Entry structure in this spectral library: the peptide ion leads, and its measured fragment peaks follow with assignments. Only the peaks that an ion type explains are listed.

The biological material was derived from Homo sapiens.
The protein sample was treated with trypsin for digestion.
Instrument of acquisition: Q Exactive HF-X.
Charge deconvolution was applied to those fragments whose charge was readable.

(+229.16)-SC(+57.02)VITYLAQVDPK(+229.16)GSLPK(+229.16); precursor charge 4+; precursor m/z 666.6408
101.071=4.36 "imm. Q"
136.076=53.17 "imm. Y"
200.103=6.11 "int(AQ)"
230.171=28.91 "tag ion"
237.124=3.60 "int(TY-CO)"
265.119=3.23 "int(TY)"
376.277=9.92 "y1"
473.330=28.86 "y2"
477.234=11.21 "b2"
548.308=10.43 "a3"
576.303=22.77 "b3"
599.374=2.82 "int(PK(+229.16)GS)"
661.393=2.93 "a4"
689.387=15.31 "b4"
712.458=3.86 "y5-H2O"
730.470=3.81 "y5"
772.425=38.60 "b5-H2O"
790.435=32.25 "b5"
935.488=13.35 "b6-H2O"
953.499=11.32 "b6"
1066.583=3.14 "b7"
1184.780=100.00 "y7"
1299.807=11.74 "y8"
1398.877=6.14 "y9"
1509.912=2.80 "y10-NH3"
1526.936=5.27 "y10"
1597.973=8.75 "y11"
How sure: high